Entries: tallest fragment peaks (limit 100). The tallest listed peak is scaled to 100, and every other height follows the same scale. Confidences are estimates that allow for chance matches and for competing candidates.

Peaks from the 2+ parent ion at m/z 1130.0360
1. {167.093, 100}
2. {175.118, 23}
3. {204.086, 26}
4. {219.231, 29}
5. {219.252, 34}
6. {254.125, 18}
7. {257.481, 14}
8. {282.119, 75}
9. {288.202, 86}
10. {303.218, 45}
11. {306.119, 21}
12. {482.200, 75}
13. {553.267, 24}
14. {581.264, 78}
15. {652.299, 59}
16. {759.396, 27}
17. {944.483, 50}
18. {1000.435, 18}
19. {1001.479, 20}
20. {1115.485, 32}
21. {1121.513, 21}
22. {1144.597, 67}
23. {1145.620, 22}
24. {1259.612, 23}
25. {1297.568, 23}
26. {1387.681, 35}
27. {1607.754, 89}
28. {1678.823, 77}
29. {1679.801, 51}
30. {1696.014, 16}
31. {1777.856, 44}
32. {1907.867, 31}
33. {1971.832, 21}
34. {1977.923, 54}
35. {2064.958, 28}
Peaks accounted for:
ion	m/z
y1	175.118
y2	288.202
y6	759.396
y8	944.483
y10	1144.597
y11	1259.612
y12	1387.681
y14	1607.754
y15	1678.823
y16	1777.856
y18	1977.923
y19	2064.958
b2	282.119
b4	482.200
b5	581.264
b6	652.299
b9	1000.435
b10	1115.485
b18	1971.832
b12-18	1297.568
a1	167.093
a2	254.125
a5	553.267
prec-17^2+	1121.513
Proposed peptide: H[Carbamidomethyl]SAEVAGYQDSIGQLENDLR (likely); else [Carbamidomethyl]-HSAEVAGYQDSIGQLENDLR (long shot)
Same sequence; the site is what is uncertain.
Protein: Alpha-internexin (INA, Q16352) | Precursor neutral mass: 2258.057 Da

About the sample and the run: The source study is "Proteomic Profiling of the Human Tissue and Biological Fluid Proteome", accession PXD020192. Sample origin: Homo sapiens. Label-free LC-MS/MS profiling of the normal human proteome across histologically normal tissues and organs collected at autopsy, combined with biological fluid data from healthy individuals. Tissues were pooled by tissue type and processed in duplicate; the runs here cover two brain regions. Sample details: material: frontal cortex; clinical group: normal. Digestion protease: trypsin. Run on Q Exactive HF, fragmented with HCD.